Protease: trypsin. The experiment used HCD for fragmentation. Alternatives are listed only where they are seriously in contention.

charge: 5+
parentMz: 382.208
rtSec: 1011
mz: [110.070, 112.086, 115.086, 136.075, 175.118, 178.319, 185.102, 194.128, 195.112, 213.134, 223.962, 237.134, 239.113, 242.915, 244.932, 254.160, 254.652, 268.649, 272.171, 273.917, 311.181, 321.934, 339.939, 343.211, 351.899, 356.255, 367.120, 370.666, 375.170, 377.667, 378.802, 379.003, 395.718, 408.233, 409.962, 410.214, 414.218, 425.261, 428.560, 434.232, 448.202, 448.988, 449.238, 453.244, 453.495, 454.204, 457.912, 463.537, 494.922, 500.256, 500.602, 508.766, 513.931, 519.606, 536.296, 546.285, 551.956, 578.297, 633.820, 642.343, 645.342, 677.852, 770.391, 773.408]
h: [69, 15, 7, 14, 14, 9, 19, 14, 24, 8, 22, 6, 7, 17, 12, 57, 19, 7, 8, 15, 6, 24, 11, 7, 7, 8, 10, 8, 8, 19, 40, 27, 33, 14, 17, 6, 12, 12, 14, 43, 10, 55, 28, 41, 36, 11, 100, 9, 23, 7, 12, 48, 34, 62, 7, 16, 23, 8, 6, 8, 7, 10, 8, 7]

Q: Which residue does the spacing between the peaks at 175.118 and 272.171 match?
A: Taking the difference yields 97.053, in agreement with proline (P), residue mass 97.053.

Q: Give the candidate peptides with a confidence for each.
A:
* PRPGQAQRPEGAYRAPR 99%

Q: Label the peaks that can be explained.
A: y1 (175.118), y2 (272.171), y3 (343.211), y7++ (395.718), y9++ (508.766), y11+++ (434.232), y12+++ (457.912), y13+++ (500.602), y14+++ (519.606), y15+++ (551.956), b2 (254.160), b4 (408.233), b5 (536.296), b5++ (268.649), b16+++ (578.297), y5-NH3 (645.342), y7-NH3 (773.408), y9-NH3++ (500.256), y12-NH3++ (677.852), y14-NH3++ (770.391), b2-NH3 (237.134), precursor-NH3^5 (378.802), internal RPG (311.181), imm R-NH3 (112.086), imm Y (136.075), precursor-NH3^5 isotope (379.003)

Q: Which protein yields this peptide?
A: BY PROTMAP: gi|472588454|gb|EMS25926.1| 40S ribosomal protein s10 [Rhodosporidium toruloides NP11] gi|647396246|emb|CDR38270.1| RHTO0S03e07228g1_1 [Rhodosporidium toruloides] (FGENESH: predicted gene_1.568, A0A0K3C7U8, Rhodotorula toruloides), residues 98 to 114 (shared; other genes: 1).

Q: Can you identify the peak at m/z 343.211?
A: For m/z 343.211, the assignment is y3: the last 3 residues (APR), charge 1+.